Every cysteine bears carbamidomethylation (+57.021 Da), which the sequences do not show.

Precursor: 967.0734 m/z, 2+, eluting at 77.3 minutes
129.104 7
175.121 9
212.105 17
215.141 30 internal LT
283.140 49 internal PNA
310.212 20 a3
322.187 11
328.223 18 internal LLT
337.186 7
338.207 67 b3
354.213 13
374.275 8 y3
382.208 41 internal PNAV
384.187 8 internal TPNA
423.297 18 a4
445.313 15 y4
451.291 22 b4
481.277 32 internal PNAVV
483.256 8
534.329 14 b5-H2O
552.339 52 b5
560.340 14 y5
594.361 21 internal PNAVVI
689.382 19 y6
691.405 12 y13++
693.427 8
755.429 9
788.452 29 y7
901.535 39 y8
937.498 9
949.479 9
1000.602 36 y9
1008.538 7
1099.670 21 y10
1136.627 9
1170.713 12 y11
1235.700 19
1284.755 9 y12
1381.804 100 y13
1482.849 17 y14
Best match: [Gln->pyro-Glu]-QLLLTPNAVVIVEDAKVK, probability 0.99
PTMs: cyclisation to pyroglutamate on the N-terminus
Elemental formula: C89H153N21O26
Calculated monoisotopic mass: 1932.1296 Da
Precursor error: +1.4 ppm
Matched intensity: 84%
Neutral mass: 1932.132 Da
Order not shown by the fragments: Q1-L3, K16-K18

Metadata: The origin of the sample is Homo sapiens. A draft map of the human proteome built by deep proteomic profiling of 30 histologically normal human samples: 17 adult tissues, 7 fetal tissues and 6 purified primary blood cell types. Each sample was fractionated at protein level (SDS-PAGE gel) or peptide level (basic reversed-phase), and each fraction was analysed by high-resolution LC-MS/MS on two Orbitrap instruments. Conditions of this sample: clinical group: histologically normal; time: fetal; material: gut; extract: basic reversed-phase peptide fractionation; method: basic reversed-phase fractionation, LTQ Orbitrap Elite; fraction: 15. The peptides result from digestion with trypsin. Fragmentation method: HCD.